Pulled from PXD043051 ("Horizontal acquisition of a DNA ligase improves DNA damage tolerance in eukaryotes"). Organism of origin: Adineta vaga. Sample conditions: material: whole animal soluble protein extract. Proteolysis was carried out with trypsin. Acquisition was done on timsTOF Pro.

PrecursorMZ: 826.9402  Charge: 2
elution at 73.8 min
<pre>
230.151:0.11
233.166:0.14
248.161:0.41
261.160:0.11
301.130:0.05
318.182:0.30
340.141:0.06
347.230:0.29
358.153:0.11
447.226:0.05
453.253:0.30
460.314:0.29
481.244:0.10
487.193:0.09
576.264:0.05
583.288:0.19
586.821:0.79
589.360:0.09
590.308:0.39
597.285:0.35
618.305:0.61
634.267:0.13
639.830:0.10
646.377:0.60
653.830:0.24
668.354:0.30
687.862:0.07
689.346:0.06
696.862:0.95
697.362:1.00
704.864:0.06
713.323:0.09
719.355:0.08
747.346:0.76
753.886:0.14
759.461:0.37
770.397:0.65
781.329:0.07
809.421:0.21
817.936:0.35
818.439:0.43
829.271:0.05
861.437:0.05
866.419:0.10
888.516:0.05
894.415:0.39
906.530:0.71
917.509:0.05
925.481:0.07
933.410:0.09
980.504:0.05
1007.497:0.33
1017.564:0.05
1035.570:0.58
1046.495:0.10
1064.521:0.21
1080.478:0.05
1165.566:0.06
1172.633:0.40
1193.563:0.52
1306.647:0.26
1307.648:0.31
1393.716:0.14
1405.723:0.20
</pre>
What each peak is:
* 248.161 = y2
* 347.230 = y3
* 460.314 = y4
* 589.360 = y5
* 646.377 = y6
* 759.461 = y7
* 906.530 = y8
* 1035.570 = y9
* 1172.633 = y10
* 586.821 = y10(2+)
* 668.354 = y11(2+)
* 696.862 = y12(2+)
* 770.397 = y13(2+)
* 261.160 = b2
* 318.182 = b3
* 481.244 = b4
* 618.305 = b5
* 747.346 = b6
* 894.415 = b7
* 1007.497 = b8
* 1064.521 = b9
* 1193.563 = b10
* 597.285 = b10(2+)
* 1306.647 = b11
* 653.830 = b11(2+)
* 1405.723 = b12
* 753.886 = b13(2+)
* 230.151 = y2-18
* 888.516 = y8-18
* 1017.564 = y9-18
* 687.862 = y12-18(2+)
* 233.166 = a2
* 453.253 = a4
* 590.308 = a5
* 719.355 = a6
* 866.419 = a7
* 1165.566 = a10
* 817.936 = precursor-18(2+)
* 301.130 = int(YH)
* 358.153 = int(GYH)
* 447.226 = int(EFLG)
* 487.193 = int(GYHE)
* 697.362 = y12(2+) 13C
* 818.439 = precursor-18(2+) 13C
* 1307.648 = b11 13C
Likeliest peptide: LFGYHEFLGELVTK
Certainty: firm
Next best: none found
PTMs: none
Monoisotopic mass: 1651.8610 Da
Mass error: +2.9 ppm
Intensity explained: 90%
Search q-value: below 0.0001
Observed mass: 1651.866 Da
Order not fixed by the main ion series: none